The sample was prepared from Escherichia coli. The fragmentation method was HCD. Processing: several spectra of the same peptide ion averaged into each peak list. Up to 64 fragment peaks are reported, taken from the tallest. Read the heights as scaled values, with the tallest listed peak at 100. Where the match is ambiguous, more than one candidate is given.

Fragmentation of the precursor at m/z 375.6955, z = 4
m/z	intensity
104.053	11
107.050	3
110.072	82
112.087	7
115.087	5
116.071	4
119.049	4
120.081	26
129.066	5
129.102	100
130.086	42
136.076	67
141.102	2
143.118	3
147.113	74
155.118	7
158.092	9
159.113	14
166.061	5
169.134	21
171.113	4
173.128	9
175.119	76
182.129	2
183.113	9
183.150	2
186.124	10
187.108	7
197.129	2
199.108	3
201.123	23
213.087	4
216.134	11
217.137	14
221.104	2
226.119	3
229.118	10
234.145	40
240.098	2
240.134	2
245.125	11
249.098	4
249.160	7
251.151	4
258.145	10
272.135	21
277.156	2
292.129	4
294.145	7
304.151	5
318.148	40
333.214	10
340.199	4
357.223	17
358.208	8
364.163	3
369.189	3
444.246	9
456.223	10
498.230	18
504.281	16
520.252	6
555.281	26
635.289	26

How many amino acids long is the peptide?
A total of 12 residues.

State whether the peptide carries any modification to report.
No modification to report.

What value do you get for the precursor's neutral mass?
Neutral mass: 1498.753 Da; formula: (m/z − 1.00728) × 4.

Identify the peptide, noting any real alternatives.
RDPEHIYQQVSK (almost certain, 99%)

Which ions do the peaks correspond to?
110.07 is imm. H | 112.09 is imm. R-NH3 | 129.10 is y1-H2O+ | 130.09 is y1-NH3+ | 136.08 is imm. Y | 147.11 is y1+ | 159.11 is int VS-CO | 187.11 is int VS | 213.09 is int DP | 216.13 is y2-H2O+ | 234.15 is y2+ | 249.16 is int IY-CO | 251.15 is int HI | 272.14 is b2+ | 277.16 is int IY | 292.13 is int YQ | 318.15 is b5++ | 333.21 is y3+ | 364.16 is int PEH | 369.19 is b3+ | 444.25 is y4-NH3+ | 456.22 is b7++ | 498.23 is b4+ | 520.25 is b8++ | 635.29 is b5+

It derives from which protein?
Transcription-repair-coupling factor (mfd, P30958), residues 239 to 250.

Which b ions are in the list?
b2, b3, b4, b5, b7 and b8.